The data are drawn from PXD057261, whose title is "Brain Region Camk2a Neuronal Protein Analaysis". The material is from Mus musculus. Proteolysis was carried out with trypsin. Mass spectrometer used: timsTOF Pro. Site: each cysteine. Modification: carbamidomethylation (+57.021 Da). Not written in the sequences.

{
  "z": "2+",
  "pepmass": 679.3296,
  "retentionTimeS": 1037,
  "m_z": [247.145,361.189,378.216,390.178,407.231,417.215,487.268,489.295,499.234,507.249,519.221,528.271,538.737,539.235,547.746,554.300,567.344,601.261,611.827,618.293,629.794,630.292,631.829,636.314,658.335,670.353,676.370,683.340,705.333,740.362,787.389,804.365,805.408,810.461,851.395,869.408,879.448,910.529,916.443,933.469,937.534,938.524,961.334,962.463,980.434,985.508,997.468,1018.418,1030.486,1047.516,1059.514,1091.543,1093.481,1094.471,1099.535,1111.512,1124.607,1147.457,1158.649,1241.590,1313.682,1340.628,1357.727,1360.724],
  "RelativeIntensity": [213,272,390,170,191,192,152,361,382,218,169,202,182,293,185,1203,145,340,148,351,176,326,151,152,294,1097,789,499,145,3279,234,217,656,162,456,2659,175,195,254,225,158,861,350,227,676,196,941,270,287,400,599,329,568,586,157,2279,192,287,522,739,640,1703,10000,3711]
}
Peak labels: {"y3": 407.231, "y4": 554.300, "y5": 683.340, "y6": 740.362, "y7": 869.408, "y8": 997.468, "y8^2": 499.234, "y9": 1111.512, "y10^2": 629.794, "b2": 247.145, "b3": 361.189, "b5": 618.293, "b7": 804.365, "y6-CH4SO": 676.370, "y7-CH4SO": 805.408, "y7-H2O": 851.395, "y8-CH4SO": 933.469, "y8-NH3": 980.434, "y9-CH4SO": 1047.516, "y9-H2O": 1093.481, "y9-NH3": 1094.471, "y9-NH3^2": 547.746, "b5-NH3": 601.261, "internal-FNQ": 390.178, "internal-FNQE": 519.221}
Putative peptide: VFNQEGEFM(+15.99)LK
Confidence in the match: 0.99
Other contenders: none
Modified residues: oxidation on M9 | From protein: Tripartite motif-containing protein 2 (Trim2, Q9ESN6) | Taxon: Mus musculus